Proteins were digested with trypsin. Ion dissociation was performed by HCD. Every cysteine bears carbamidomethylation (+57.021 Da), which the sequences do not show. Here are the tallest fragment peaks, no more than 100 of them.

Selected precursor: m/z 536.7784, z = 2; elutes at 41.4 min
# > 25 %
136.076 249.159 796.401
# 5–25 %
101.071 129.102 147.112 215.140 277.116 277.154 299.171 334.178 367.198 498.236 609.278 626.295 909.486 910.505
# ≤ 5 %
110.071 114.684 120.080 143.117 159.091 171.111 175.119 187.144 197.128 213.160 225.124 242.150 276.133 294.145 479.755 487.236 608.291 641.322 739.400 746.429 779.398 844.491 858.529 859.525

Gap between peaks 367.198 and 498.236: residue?
The spacing comes out at 131.038. That corresponds to methionine (M), residue mass 131.040.

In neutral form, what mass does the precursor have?
Evaluating 2 × (m/z − 1.00728) gives 1071.542 Da.

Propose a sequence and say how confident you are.
1. YLGLQMGYK 0.99

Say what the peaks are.
m/z 147.112: y1
m/z 367.198: y3
m/z 498.236: y4
m/z 626.295: y5
m/z 796.401: y7
m/z 909.486: y8
m/z 277.154: b2
m/z 334.178: b3
m/z 129.102: y1-H2O
m/z 249.159: a2
m/z 143.117: int(LG-CO)
m/z 171.111: int(LG)
m/z 242.150: int(LQ)
m/z 299.171: int(GLQ)
m/z 101.071: imm. Q
m/z 136.076: imm. Y